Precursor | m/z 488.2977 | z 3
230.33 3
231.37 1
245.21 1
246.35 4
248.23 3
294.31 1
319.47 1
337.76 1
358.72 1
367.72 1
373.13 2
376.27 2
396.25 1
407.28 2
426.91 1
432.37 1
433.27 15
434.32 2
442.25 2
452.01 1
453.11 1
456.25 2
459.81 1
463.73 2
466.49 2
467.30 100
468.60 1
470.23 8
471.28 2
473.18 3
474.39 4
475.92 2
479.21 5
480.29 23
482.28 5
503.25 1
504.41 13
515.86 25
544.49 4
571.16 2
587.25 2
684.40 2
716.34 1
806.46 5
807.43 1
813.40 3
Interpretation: [TMT6plex]-LFGAGGGK[Acetyl]AGK[TMT6plex], probability 90%
PTMs: a TMT 6/10/11-plex tag on the N-terminus, acetylation on K8 and a TMT 6/10/11-plex tag on K11
Elemental formula: C61[13C]8H113N15[15N]2O17
Error: +0.2 ppm
Intensity explained: 31%
Bonds covered: 3 of 10
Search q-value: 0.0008
Organism: Homo sapiens
Observed mass: 1461.871 Da
Ion assignments:
mz,ion
433.27,y2
504.41,y3
480.29,b8(2+)
515.86,b9(2+)
544.49,b10(2+)
434.32,y2+i

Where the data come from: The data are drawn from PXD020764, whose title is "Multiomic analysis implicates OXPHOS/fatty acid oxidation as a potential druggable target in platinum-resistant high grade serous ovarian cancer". Source species: Homo sapiens. Sample details: material: cells; health: high grade serous ovarian cancer; extract: acetyl-lysine peptide enrichment (acetylome); multiplexed conditions: cell line pairs (platinum-sensitive and resistant), carboplatin 8 h, 24 h or vehicle, plus bridge channel. For digestion, trypsin was used. The measurements used Orbitrap Fusion as the mass spectrometer and CID for fragmentation. Fragment tolerance: 0.5 m/z.